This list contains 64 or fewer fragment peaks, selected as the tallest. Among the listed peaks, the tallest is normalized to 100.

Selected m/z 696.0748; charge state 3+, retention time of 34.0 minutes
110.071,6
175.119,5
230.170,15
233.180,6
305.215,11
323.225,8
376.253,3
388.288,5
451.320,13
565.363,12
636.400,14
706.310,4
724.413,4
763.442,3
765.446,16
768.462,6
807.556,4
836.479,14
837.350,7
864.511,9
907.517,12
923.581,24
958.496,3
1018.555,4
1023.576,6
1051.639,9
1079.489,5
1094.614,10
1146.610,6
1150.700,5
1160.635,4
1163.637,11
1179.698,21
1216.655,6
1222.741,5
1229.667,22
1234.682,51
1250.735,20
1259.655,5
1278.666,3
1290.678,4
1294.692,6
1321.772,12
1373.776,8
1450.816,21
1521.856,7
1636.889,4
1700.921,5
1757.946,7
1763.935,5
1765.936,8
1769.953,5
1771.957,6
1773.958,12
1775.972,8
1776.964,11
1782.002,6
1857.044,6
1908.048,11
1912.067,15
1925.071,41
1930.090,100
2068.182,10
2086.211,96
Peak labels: y1 at 451.320 | y2 at 565.363 | y3 at 636.400 | y4 at 765.446 | y5 at 836.479 | y6 at 907.517 | y8 at 1163.637 | y9 at 1278.666 | b1 at 376.253 | b3 at 923.581 | b4 at 1051.639 | b5 at 1179.698 | b6 at 1250.735 | b7 at 1321.772 | b8 at 1450.816 | b9 at 1521.856 | y7-NH3 at 1018.555 | y8-NH3 at 1146.610 | a6 at 1222.741 | precursor at 2086.211 | cleaved tag at 305.215
Possible identities:
1. (+304.21)-AK(+304.21)DQQAAEANK(+304.21)	99%
PTMs: a TMTpro tag on the N-terminus, a TMTpro tag on K2 and a TMTpro tag on K11 | Theoretical neutral mass: 2085.2000 Da | Mass error: +1.2 ppm | Backbone bonds with an ion: 10 of 10 | Protein: K Homology domain-containing protein (Ankhd1, A0ABK0LAD1) | Residues: 1408-1418 | Species: Rattus norvegicus

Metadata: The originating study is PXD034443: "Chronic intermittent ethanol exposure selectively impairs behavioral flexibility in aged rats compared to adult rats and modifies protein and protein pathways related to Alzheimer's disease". The sample comes from Rattus norvegicus. Conditions of this sample: material: hippocampus; time: young adult (8 weeks old at start); tmt mix: ethanol gavage and water gavage rats; fraction: 4. Proteins were cut into peptides with trypsin. The mass spectrometer was Q Exactive HF.